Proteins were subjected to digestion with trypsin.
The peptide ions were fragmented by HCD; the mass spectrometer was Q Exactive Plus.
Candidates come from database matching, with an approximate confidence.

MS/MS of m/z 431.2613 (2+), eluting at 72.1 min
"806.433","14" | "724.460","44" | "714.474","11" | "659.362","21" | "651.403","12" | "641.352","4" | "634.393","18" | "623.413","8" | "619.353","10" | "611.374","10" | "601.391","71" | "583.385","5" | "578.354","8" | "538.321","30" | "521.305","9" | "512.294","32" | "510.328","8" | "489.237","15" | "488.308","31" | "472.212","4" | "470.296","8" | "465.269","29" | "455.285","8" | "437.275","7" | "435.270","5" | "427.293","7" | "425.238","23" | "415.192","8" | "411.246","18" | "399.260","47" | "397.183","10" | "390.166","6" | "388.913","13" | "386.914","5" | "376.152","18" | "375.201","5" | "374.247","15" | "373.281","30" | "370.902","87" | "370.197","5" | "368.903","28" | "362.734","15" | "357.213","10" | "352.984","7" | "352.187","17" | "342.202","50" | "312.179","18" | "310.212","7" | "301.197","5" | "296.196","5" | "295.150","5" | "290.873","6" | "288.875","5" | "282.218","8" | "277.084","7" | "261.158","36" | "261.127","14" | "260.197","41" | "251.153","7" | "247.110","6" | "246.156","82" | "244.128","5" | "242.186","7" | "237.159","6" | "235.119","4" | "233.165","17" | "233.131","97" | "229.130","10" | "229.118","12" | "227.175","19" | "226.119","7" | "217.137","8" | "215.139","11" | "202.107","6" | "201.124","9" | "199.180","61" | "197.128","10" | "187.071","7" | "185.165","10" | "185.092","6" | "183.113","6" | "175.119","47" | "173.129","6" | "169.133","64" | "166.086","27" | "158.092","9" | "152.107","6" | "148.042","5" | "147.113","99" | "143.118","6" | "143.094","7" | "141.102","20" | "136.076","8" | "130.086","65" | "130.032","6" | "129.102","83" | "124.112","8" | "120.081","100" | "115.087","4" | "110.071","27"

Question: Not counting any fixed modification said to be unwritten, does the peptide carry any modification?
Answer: Reportable modification: yes; oxidation on M1.

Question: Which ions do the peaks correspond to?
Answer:
147.11 y_1+ +K
260.20 y_2+ +L
373.28 y_3+ +L
488.31 y_4+ +D
601.39 y_5+ +L
301.20 y_5++
714.47 y_6+ +I
261.13 b_2+ +M[Oxidation]I
489.24 b_4+ +LD
129.10 y_1-H2O+
130.09 y_1-NH3+
242.19 y_2-H2O+
470.30 y_4-H2O+
583.39 y_5-H2O+
197.13 b_2-CH4SO+
310.21 b_3-CH4SO+
425.24 b_4-CH4SO+
538.32 b_5-CH4SO+
651.40 b_6-CH4SO+
233.13 a_2+
399.26 precursor-CH4SO++
342.20 internal ILD
455.29 internal ILDL

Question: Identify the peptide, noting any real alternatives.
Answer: M[Oxidation]ILDLLK
Conf.: good, 95%

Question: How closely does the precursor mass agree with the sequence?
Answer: The theoretical value, m/z 431.2593, yields a relative error of +4.5 ppm.

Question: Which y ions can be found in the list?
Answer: y1, y2, y3, y4, y5 and y6.